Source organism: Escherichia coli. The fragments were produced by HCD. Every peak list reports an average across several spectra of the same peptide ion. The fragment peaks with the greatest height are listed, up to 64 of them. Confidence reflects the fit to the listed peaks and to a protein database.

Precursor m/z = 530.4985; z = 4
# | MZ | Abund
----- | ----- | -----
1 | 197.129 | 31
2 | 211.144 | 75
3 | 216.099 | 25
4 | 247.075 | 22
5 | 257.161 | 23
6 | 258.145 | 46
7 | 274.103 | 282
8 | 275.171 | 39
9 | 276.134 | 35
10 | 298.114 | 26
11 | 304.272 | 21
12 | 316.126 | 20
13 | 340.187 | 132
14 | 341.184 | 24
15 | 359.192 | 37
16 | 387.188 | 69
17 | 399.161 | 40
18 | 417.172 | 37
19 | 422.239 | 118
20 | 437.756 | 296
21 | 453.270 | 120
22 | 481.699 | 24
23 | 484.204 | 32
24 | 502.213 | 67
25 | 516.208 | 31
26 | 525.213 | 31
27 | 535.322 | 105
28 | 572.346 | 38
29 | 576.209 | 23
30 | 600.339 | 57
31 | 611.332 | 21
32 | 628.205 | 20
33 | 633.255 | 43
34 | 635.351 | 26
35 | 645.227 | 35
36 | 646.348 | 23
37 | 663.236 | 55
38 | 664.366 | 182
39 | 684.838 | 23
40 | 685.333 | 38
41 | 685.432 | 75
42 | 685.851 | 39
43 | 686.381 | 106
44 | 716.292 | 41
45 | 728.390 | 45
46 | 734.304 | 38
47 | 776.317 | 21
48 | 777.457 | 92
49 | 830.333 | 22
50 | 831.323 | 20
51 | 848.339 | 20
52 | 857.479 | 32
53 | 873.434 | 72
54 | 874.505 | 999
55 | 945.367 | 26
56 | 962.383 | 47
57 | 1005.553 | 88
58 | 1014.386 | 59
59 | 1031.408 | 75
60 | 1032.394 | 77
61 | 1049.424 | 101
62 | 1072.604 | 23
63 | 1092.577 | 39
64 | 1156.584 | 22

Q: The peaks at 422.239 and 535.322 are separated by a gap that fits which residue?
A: The spacing of 113.083 matches leucine or isoleucine (L/I), whose residue mass is 113.084.

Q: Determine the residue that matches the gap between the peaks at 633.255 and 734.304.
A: The residue matching the gap of 101.049 is threonine (T), residue mass 101.048.

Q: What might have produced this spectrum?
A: SGEIDMTYNSM[Oxidation]PIELFQK - 0.90; or SGEIDM[Oxidation]TYNSMPIELFQK - 0.10
The peaks do not settle the modification site.

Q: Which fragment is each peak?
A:
- y2+, 275.171
- y3+, 422.239
- y4+, 535.322
- y5+, 664.366
- y6+, 777.457
- y7+, 874.505
- y7++, 437.756
- b3+, 274.103
- b4+, 387.188
- b5+, 502.213
- b6+, 633.255
- b7+, 734.304
- y2-H2O+, 257.161
- y2-NH3+, 258.145
- y5-H2O+, 646.348
- y7-NH3+, 857.479
- b5-H2O+, 484.204
- b7-H2O+, 716.292
- a4+, 359.192
- PI internal, 211.144
- DM internal, 247.075
- FQ internal, 276.134
- PIE internal, 340.187
- PIEL internal, 453.270
- PIELF internal, 600.339
- PIELFQ internal, 728.390
- PIE internal isotope, 341.184

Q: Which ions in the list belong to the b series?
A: b3, b4, b5, b6 and b7.